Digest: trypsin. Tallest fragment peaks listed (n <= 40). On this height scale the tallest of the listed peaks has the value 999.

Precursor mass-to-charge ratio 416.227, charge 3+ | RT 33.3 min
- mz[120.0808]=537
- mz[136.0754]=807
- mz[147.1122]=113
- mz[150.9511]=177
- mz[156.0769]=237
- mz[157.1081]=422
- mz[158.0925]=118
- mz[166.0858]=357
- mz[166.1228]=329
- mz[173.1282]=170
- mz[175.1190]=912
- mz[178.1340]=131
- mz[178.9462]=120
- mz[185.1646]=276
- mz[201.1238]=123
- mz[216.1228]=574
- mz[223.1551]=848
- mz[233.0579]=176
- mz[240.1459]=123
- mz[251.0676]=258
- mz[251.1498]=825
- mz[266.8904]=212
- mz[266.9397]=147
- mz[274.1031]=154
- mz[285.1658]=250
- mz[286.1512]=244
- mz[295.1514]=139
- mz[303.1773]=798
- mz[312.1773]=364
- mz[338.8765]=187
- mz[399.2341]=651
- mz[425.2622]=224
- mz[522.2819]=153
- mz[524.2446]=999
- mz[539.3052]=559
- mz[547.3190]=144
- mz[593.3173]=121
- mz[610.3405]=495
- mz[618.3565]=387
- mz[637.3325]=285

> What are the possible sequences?
HISADIANLHR
Chance of being right: 0.99

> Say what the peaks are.
157.1081 is y1-H2O+, 158.0925 is y1-NH3+, 173.1282 is int IS-CO, 175.1190 is y1+, 201.1238 is int IS, 223.1551 is a2+, 251.1498 is b2+, 274.1031 is int SAD, 295.1514 is y2-NH3+, 312.1773 is y2+, 425.2622 is y3+, 522.2819 is y4-NH3+, 524.2446 is b5+, 539.3052 is y4+, 593.3173 is y5-NH3+, 610.3405 is y5+, 637.3325 is b6+

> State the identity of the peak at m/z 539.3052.
Ion: y4+. m/z: 539.3052. Corresponds to the last 4 residues (NLHR), charge 1+.